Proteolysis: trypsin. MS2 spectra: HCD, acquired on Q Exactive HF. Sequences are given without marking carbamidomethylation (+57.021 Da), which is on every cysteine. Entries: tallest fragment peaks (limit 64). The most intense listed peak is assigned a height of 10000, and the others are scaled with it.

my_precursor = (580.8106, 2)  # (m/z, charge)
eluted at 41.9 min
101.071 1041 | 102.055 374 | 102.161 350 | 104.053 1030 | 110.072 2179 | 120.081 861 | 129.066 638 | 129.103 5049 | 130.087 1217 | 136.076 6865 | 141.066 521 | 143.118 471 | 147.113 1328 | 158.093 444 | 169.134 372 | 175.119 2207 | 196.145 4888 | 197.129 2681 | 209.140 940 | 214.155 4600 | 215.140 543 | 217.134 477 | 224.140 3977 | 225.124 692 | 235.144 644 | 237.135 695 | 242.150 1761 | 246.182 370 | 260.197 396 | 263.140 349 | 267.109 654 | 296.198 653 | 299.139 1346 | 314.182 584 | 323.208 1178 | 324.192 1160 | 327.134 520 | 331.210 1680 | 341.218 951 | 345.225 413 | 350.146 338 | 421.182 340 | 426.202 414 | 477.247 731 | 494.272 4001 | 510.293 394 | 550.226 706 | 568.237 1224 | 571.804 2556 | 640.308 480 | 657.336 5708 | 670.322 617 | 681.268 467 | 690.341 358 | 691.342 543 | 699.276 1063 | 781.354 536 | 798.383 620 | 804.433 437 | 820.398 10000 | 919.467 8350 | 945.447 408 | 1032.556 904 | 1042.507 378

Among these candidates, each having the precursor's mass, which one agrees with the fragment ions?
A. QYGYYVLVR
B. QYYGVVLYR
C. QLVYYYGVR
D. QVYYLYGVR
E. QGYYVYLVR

Option C: QLVYYYGVR. Matched ions (b and y): 2 for A, 2 for B, 9 for C, 4 for D and 2 for E.

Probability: 0.99
Fragment annotation:
| m/z | ion |
|---|---|
| 175.119 | y(1) |
| 331.210 | y(3) |
| 494.272 | y(4) |
| 657.336 | y(5) |
| 820.398 | y(6) |
| 919.467 | y(7) |
| 1032.556 | y(8) |
| 242.150 | b(2) |
| 341.218 | b(3) |
| 158.093 | y(1)-NH3 |
| 314.182 | y(3)-NH3 |
| 477.247 | y(4)-NH3 |
| 640.308 | y(5)-NH3 |
| 224.140 | b(2)-H2O |
| 225.124 | b(2)-NH3 |
| 323.208 | b(3)-H2O |
| 324.192 | b(3)-NH3 |
| 101.071 | a(1) |
| 214.155 | a(2) |
| 571.804 | prec-H2O 2+ |
| 235.144 | internal-VY-CO |
| 263.140 | internal-VY |
| 299.139 | internal-YY-CO |
| 327.134 | internal-YY |
| 426.202 | internal-VYY |
| 136.076 | Y immonium |